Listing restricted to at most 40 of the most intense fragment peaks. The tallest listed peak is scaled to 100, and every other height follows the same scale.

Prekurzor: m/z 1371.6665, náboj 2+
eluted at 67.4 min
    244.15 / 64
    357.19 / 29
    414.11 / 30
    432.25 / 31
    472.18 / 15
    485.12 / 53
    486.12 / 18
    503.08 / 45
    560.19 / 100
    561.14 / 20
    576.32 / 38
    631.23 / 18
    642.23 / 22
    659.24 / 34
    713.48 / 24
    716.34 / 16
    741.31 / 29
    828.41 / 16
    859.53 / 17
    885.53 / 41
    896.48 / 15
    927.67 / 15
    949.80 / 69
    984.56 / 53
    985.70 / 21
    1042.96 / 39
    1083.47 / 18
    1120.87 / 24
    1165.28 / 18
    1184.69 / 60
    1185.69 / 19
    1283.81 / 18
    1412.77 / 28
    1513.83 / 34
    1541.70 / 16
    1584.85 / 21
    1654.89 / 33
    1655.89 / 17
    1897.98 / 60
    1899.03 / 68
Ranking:
  C[+57.0215]SN[-17.0265]SAGVGEPSEATEVTVVGDKLDIPK, 70%
Measured neutral mass: 2741.318 Da
Ion assignments:
    244.15 / 64 (y2)
    357.19 / 29 (y3)
    414.11 / 30 (b4-H2O)
    432.25 / 31 (b4)
    472.18 / 15 (y4)
    485.12 / 53 (b5-H2O)
    486.12 / 18 (?)
    503.08 / 45 (b5)
    560.19 / 100 (b6)
    561.14 / 20 (b6 M+1)
    576.32 / 38 (?)
    631.23 / 18 (a7)
    642.23 / 22 (b7-NH3)
    659.24 / 34 (b7)
    713.48 / 24 (y6)
    716.34 / 16 (b8)
    741.31 / 29 (?)
    828.41 / 16 (y7)
    859.53 / 17 (?)
    885.53 / 41 (y8)
    896.48 / 15 (?)
    927.67 / 15 (?)
    949.80 / 69 (y18++)
    984.56 / 53 (y9)
    985.70 / 21 (y9 M+1)
    1042.96 / 39 (y20++)
    1083.47 / 18 (?)
    1120.87 / 24 (y22++)
    1165.28 / 18 (?)
    1184.69 / 60 (y11)
    1185.69 / 19 (y11 M+1)
    1283.81 / 18 (y12)
    1412.77 / 28 (y13)
    1513.83 / 34 (y14)
    1541.70 / 16 (b16-NH3)
    1584.85 / 21 (y15)
    1654.89 / 33 (?)
    1655.89 / 17 (?)
    1897.98 / 60 (y18)
    1899.03 / 68 (y18 M+1)

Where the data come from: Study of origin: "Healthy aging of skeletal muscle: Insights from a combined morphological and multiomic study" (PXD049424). The specimen is from Homo sapiens. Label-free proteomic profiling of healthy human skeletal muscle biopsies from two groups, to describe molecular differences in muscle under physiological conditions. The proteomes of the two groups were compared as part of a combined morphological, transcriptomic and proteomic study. Enzyme used for proteolysis: trypsin. Recorded with HCD fragmentation (instrument: Orbitrap Fusion Lumos). Low-resolution MS/MS; allow 0.5 m/z on fragment masses.